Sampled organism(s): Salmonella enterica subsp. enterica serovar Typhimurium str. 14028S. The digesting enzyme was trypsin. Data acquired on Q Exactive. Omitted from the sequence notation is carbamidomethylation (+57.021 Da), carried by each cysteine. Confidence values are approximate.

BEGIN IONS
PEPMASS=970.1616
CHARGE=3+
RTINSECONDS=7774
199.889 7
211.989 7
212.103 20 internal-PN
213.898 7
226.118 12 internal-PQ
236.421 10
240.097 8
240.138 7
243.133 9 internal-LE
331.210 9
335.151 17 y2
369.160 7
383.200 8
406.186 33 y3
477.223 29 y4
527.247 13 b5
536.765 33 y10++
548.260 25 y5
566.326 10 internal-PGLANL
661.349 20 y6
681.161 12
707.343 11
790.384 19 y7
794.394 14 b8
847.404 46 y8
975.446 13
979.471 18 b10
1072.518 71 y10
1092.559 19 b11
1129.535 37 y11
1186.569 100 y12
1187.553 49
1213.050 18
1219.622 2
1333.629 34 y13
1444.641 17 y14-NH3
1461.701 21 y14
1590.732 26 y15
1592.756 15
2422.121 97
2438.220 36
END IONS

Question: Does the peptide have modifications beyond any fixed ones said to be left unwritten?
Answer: Nope.

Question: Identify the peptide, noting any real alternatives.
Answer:
1. VSEPNPGLANLLLEQFGGPQGELAAACR, near certain, 99%

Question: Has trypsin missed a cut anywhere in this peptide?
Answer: The peptide contains none.

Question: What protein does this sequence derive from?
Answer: Catalase (STM14_2094, A0A0F6B223, Salmonella typhimurium), residues 14 to 41; the same sequence is also encoded elsewhere (other genes: 16).

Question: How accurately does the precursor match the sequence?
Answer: Taking 970.1589 as the calculated m/z, the error equals +2.8 ppm.